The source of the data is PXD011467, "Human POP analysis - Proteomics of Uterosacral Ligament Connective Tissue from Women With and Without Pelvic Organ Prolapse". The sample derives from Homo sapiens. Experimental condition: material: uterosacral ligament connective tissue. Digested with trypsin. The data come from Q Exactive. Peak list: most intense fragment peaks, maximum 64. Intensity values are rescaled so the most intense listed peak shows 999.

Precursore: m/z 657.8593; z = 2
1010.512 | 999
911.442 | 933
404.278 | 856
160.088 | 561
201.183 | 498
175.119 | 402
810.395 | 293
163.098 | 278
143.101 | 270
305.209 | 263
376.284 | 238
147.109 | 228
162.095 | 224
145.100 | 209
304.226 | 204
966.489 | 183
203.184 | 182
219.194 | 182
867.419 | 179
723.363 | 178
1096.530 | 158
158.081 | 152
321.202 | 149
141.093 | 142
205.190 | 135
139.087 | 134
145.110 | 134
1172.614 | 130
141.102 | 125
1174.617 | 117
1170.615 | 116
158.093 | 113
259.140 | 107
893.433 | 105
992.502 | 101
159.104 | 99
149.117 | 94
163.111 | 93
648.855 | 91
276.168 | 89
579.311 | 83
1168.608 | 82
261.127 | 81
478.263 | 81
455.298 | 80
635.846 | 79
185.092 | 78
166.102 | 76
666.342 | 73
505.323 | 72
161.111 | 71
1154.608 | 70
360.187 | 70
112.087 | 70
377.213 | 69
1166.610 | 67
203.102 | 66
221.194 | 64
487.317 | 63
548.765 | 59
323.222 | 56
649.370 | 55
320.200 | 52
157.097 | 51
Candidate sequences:
* (+304.21)-VTSGSTTTTR | very strong
Modified residues: an iTRAQ 8-plex tag on the N-terminus | Chemical formula: C46[13C]7H95N16[15N]O21 | Calculated monoisotopic mass: 1313.7094 Da | Precursor mass error: -4.0 ppm | Intensity explained: 35% | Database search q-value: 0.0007 | Taxon: Homo sapiens | Neutral mass: 1313.704 Da | Order not fixed by the main ion series: none
Annotation: y_1 at 175.119; y_2 at 276.168; y_3 at 377.213; y_4 at 478.263; y_5 at 579.311; y_6 at 666.342; y_7 at 723.363; y_8 at 810.395; y_9 at 911.442; b_1 at 404.278; b_2 at 505.323; y_1-NH3 at 158.093; y_2-NH3 at 259.140; y_3-NH3 at 360.187; y_9-H2O at 893.433; b_2-H2O at 487.317; a_1 at 376.284; precursor-H2O^2+ at 648.855; immonium R-NH3 at 112.087